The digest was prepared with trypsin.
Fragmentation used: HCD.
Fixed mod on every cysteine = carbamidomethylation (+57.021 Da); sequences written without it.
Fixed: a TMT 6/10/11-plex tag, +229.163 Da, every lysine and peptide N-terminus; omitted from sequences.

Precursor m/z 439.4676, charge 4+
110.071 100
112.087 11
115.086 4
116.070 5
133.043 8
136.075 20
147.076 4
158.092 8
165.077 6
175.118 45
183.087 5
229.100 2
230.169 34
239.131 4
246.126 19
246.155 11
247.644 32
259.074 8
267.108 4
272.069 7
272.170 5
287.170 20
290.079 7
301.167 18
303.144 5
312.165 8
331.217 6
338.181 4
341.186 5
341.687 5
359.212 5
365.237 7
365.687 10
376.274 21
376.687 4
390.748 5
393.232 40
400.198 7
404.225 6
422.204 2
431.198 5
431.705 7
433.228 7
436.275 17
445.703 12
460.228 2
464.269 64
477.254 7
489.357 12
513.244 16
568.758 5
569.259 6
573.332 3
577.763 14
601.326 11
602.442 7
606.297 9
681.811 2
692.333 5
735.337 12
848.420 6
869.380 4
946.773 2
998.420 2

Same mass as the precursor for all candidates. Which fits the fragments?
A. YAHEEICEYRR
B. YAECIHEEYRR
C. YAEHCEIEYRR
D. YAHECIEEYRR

Answer: D (YAHECIEEYRR).

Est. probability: 0.99
Fragment matches:
y1 175.118
y2 331.217
y3++ 247.644
y4++ 312.165
y5++ 376.687
y6++ 433.228
y7++ 513.244
y8++ 577.763
y9+++ 431.198
y10++ 681.811
b1 393.232
b2 464.269
b3 601.326
b3++ 301.167
b4++ 365.687
b5++ 445.703
y1-NH3 158.092
y3-NH3 477.254
y3-NH3++ 239.131
y4-NH3 606.297
y5-NH3 735.337
y6-NH3 848.420
y8-H2O++ 568.758
a1 365.237
a2 436.275
a3 573.332
internal-HE 267.108
internal-EC-H2O 272.069
internal-EC 290.079
immonium H 110.071
immonium R-NH3 112.087
immonium C(cam) 133.043
immonium Y 136.075
cleaved tag 230.169
y8-H2O++ isotope 569.259